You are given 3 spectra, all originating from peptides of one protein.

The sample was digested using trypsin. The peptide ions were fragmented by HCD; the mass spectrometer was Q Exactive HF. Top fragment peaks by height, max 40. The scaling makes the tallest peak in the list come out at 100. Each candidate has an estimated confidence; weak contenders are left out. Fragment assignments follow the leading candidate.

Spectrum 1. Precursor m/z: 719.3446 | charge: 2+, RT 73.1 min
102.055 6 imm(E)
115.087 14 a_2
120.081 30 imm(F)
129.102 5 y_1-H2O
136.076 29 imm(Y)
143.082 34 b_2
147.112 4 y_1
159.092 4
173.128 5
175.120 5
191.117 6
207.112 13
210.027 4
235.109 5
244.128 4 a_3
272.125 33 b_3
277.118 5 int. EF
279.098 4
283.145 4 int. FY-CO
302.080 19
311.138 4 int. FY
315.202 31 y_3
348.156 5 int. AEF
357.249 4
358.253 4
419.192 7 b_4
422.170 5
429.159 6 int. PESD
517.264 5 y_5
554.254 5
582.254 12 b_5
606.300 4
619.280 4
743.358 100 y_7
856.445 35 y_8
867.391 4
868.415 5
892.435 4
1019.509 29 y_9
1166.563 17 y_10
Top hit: AAEFYLPESDPAK
Probability correct: 99%

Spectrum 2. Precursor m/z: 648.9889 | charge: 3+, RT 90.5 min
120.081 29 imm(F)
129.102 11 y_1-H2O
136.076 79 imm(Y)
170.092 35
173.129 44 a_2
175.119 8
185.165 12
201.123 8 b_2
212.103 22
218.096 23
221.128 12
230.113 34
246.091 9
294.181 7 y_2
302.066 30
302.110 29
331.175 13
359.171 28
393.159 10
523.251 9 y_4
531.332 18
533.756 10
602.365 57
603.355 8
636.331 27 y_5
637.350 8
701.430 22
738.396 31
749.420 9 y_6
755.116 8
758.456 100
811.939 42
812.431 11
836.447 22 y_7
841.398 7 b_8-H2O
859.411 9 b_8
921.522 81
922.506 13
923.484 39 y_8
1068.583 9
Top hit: SLDKADQTYSSLINDFK
Probability correct: 99%

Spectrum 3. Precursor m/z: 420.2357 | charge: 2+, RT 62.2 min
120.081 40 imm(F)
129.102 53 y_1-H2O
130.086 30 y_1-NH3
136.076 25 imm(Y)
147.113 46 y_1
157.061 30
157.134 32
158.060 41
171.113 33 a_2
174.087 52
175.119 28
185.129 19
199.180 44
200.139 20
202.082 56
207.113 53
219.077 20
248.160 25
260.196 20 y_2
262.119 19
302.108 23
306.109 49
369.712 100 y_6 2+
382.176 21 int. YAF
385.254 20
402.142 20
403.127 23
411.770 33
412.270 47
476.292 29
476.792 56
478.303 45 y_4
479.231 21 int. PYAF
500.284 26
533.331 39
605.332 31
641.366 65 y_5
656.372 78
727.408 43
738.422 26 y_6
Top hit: TPYAFIK
Probability correct: 99%
Further peaks fit a co-eluting peptide: IAGVDLPR, 2+, precursor 420.75. Ions: 175.119 y_1, 185.129 b_2, 385.254 y_3, 500.284 y_4, 656.372 y_6, 727.408 y_7

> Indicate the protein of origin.
Alpha/beta hydrolase (BSQ49_04170, A0A3S6QT54, Liquorilactobacillus hordei).

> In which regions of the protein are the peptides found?
SLDKADQTYSSLINDFK (45-61), AAEFYLPESDPAK (82-94), TPYAFIK (298-304).

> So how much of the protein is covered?
37 of 386 residues (10%).